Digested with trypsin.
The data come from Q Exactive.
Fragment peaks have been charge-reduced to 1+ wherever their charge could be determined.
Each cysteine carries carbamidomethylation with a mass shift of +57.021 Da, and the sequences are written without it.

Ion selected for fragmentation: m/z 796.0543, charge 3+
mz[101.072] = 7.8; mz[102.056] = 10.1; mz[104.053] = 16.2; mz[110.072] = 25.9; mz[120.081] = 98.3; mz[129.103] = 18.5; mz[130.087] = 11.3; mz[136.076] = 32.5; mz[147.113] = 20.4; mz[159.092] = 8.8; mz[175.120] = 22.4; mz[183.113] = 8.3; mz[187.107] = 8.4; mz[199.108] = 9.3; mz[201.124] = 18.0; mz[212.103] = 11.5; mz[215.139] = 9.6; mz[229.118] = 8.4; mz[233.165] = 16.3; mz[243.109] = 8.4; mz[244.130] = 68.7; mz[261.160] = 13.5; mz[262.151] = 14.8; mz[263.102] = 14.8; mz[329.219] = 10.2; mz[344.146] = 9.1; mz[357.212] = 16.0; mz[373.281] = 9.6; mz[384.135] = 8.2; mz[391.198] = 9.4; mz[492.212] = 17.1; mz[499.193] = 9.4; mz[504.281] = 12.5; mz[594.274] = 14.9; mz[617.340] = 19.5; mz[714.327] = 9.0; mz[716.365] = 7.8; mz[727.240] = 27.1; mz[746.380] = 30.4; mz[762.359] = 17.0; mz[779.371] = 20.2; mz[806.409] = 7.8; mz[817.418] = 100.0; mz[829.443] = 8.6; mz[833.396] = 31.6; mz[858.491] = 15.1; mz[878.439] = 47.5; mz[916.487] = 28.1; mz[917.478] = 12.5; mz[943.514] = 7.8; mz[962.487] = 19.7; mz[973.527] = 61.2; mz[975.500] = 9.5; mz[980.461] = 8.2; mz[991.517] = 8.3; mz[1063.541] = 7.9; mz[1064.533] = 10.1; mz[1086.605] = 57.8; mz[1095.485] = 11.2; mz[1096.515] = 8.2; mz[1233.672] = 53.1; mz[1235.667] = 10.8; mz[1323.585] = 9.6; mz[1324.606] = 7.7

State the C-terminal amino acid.
Arginine, R.

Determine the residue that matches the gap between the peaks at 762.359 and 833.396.
Peak-to-peak difference 71.037; matches alanine (A), residue mass 71.037.

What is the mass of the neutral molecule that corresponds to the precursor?
M = (m/z − 1.00728) × 3 = 2385.141 Da.

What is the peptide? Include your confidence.
1) DMHPLPAAFDLDFVAENQLSR (confident)

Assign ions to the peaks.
{"Q immonium": 101.072, "E immonium": 102.056, "M immonium": 104.053, "H immonium": 110.072, "F immonium": 120.081, "y1": 175.120, "y2": 262.151, "internal-DLD": 344.146, "b3": 384.135, "b5": 594.274, "y5": 617.340, "y6": 746.380, "b7": 762.359, "y7": 817.418, "b8": 833.396, "y8": 916.487, "b9": 980.461, "y9": 1063.541, "b10": 1095.485, "b12": 1323.585}

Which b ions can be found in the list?
b3, b5, b7, b8, b9, b10 and b12.

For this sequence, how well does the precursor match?
Taking 796.0547 as the calculated m/z, the error equals -0.5 ppm.

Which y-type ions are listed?
y1, y2, y5, y6, y7, y8 and y9.